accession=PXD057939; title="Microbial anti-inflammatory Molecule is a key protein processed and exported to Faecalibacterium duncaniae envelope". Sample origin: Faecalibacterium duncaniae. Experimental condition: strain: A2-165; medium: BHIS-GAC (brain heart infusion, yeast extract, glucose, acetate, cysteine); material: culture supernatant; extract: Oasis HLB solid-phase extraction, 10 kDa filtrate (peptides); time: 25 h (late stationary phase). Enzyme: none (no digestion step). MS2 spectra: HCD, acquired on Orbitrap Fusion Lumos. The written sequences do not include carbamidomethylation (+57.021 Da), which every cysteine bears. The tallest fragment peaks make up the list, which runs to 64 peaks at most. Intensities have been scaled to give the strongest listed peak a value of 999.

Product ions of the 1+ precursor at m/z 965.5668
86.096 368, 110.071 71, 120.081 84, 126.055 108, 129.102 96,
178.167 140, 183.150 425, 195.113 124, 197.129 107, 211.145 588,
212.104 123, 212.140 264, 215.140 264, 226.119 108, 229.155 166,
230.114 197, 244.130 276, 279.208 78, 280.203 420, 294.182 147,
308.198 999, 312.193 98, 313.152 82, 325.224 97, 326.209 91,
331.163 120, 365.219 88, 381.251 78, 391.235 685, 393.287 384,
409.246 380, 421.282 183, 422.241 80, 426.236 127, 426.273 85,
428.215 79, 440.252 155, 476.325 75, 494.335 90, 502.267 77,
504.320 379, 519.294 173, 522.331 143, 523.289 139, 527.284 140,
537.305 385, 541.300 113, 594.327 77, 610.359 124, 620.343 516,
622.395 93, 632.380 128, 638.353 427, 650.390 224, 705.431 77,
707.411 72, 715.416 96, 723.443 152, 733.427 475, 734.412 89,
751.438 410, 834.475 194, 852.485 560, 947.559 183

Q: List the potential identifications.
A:
1. IPPLTQTPV, 0.99

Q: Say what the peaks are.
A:
b3 308.198
b2 211.145
y8 852.485
b7-H2O 733.427
internal PPLTQT 638.353
a2 183.150
a3 280.203
b7 751.438
internal PPLTQ 537.305
a4 393.287
internal PPLT 409.246
b5-H2O 504.320
L/I immonium 86.096
y2 215.140
b6 650.390
internal TQ 230.114
y8-H2O 834.475
precursor-H2O 947.559
b4 421.282
internal PLTQ 440.252
a7 723.443
internal PLT-H2O 294.182
b5 522.331
y5-H2O 527.284
b6-H2O 632.380
y4-H2O 426.236
internal PP 195.113
internal TQ-H2O 212.104
internal TQT 331.163
internal PLTQT 541.300
y2-H2O 197.129
internal PLT 312.193
a6 622.395
a5 494.335
b7-NH3 734.412
internal TQT-H2O 313.152
internal TQTP 428.215

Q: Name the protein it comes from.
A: Beta-casein (CSN2, P02666, Bos taurus), residues 89 to 97.

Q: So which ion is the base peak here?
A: The signal at m/z 308.198 corresponds to b3, namely the first 3 residues (IPP), charge 1+.

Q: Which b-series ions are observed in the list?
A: b2, b3, b4, b5, b6 and b7.